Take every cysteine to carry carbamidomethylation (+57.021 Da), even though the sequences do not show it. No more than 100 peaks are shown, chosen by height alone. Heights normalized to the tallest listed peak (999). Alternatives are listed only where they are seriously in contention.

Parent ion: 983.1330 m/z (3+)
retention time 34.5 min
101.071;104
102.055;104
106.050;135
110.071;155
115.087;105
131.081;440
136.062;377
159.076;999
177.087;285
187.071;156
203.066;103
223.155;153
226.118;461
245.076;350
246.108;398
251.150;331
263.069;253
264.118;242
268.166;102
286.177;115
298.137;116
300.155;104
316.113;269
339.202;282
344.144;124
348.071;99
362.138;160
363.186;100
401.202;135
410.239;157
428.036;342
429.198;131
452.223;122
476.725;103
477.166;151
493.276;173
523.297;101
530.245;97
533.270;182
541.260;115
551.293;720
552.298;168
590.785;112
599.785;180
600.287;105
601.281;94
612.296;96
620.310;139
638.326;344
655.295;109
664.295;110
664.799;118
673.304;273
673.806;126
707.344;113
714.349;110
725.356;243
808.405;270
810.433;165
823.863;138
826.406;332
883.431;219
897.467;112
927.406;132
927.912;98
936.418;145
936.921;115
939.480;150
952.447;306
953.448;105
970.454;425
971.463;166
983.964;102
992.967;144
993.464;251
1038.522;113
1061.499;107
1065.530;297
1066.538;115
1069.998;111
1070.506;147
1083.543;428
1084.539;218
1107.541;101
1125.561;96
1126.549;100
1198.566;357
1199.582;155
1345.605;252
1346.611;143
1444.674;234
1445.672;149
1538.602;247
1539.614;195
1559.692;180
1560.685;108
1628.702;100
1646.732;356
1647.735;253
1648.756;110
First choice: HLSNVSSTGSIDM[+15.9949]VDSPQLATLADEVSAS
Estimated probability: 99%
Chemical formula: C121H199N33O50S
Mass error: +0.3 ppm
From protein: Microtubule-associated protein tau (MAPT, P10636)
Position in protein: 724-752
Peptide ends: one end was not made by the enzyme
Stretches of unproven order: H1-L2, S3-N4, P17-Q18, A20-E25
Explained peaks: 106.050 -> y1, 177.087 -> y2, 264.118 -> y3, 363.186 -> y4, 251.150 -> b2, 452.223 -> b4, 551.293 -> b5, 638.326 -> b6, 725.356 -> b7, 826.406 -> b8, 883.431 -> b9, 970.454 -> b10, 1083.543 -> b11, 1198.566 -> b12, 599.785 -> b12(2+), 1345.605 -> b13, 673.304 -> b13(2+), 1444.674 -> b14, 1559.692 -> b15, 1646.732 -> b16, 823.863 -> b16(2+), 936.418 -> b18(2+), 992.967 -> b19(2+), 159.076 -> y2-18, 246.108 -> y3-18, 620.310 -> b6-18, 707.344 -> b7-18, 808.405 -> b8-18, 952.447 -> b10-18, 476.725 -> b10-18(2+), 1065.530 -> b11-18, 533.270 -> b11-18(2+), 590.785 -> b12-18(2+), 664.295 -> b13-18(2+), 664.799 -> b13-17(2+), 1628.702 -> b16-18, 927.406 -> b18-18(2+), 1069.998 -> b21-18(2+), 1126.549 -> b22-18(2+), 223.155 -> a2, 523.297 -> a5, 187.071 -> internal AD, 203.066 -> internal DS, 226.118 -> internal PQ, 245.076 -> internal DE, 263.069 -> internal DM[+15.9949], 268.166 -> internal LAT-18, 286.177 -> internal LAT, 300.155 -> internal LAD, 316.113 -> internal ADE, 339.202 -> internal PQL, 344.144 -> internal DEV, 362.138 -> internal DM[+15.9949]V, 401.202 -> internal TLAD, 410.239 -> internal PQLA, 429.198 -> internal LADE, 477.166 -> internal DM[+15.9949]VD, 101.071 -> Imm-Q, 102.055 -> Imm-E, 110.071 -> Imm-H, 552.298 -> b5+i, 600.287 -> b12(2+)+i, 673.806 -> b13(2+)+i, 927.912 -> b18-18(2+)+i, 936.921 -> b18(2+)+i, 953.448 -> b10-18+i, 971.463 -> b10+i, 993.464 -> b19(2+)+i, 1066.538 -> b11-18+i, 1070.506 -> b21-18(2+)+i, 1084.539 -> b11+i, 1346.611 -> b13+i, 1445.672 -> b14+i, 1560.685 -> b15+i, 1647.735 -> b16+i

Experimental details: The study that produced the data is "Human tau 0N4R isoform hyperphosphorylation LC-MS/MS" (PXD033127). organism=Homo sapiens. Experimental condition: material: recombinant tau 0N4R protein; genotype: wild type tau; treatment: PKA then GSK-3beta phosphorylation. The protein sample was treated with trypsin for digestion. Mass spectrometer: Q Exactive.